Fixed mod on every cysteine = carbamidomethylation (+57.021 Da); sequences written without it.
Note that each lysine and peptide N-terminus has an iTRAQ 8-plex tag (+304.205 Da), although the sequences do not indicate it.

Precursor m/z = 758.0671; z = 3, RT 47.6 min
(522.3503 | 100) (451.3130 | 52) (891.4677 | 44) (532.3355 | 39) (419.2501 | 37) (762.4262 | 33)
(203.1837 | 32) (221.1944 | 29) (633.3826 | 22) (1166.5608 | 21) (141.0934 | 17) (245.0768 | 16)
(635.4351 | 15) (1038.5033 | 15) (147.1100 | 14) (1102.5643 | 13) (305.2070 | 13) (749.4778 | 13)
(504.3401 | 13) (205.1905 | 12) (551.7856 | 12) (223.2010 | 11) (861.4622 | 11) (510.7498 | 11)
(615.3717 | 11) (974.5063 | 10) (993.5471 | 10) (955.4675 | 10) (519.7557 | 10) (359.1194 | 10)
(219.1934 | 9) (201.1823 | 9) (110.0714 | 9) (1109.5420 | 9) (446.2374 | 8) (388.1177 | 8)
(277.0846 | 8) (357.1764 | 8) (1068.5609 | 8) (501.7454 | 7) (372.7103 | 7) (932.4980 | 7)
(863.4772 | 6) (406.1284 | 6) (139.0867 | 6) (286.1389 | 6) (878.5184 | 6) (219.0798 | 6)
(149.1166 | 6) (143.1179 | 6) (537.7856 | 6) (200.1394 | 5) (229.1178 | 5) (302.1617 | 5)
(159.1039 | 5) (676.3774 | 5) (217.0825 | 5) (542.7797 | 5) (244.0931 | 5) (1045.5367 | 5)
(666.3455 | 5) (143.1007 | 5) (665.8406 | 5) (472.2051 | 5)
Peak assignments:
m/z 522.3503: y2
m/z 451.3130: y1
m/z 891.4677: b5
m/z 532.3355: b2
m/z 419.2501: b1
m/z 762.4262: b4
m/z 633.3826: b3
m/z 1166.5608: b8
m/z 245.0768: internal-DE
m/z 635.4351: y3
m/z 1038.5033: b6
m/z 1102.5643: b8-CH4SO
m/z 749.4778: y4
m/z 504.3401: a2
m/z 615.3717: b3-H2O
m/z 974.5063: b6-CH4SO
m/z 993.5471: y6
m/z 359.1194: internal-DEN
m/z 1109.5420: b7
m/z 388.1177: internal-EEM[Oxidation]-H2O
m/z 277.0846: internal-EM[Oxidation]
m/z 357.1764: internal-ENI
m/z 863.4772: a5
m/z 406.1284: internal-EEM[Oxidation]
m/z 286.1389: internal-GLD
m/z 878.5184: y5
m/z 219.0798: internal-M[Oxidation]A
m/z 229.1178: internal-LD
m/z 217.0825: internal-DE-CO
m/z 244.0931: internal-EN
m/z 1045.5367: b7-CH4SO
Putative peptide: NLTEEM[Oxidation]AGLDENIAK
ID confidence: confident, 99%
Modifications: oxidation on M6; Formula: C82[13C]14H162N24[15N]2O34S; Explained intensity: 64%; Backbone bonds with an ion: 14 of 14; Neutral mass: 2271.179 Da

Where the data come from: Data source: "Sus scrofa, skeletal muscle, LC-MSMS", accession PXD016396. Sample source (organism): Sus scrofa domesticus. Experimental condition: run type: fraction series; strain: Duroc x Landrace x Large White crossbred; material: longissimus dorsi skeletal muscle; multiplexed diets: control (1.31% lysine), lysine deficiency (0.83% lysine), lysine rescue, pooled reference; fraction: 8. Protease used: trypsin. Spectra from Orbitrap Fusion, fragmentation method HCD.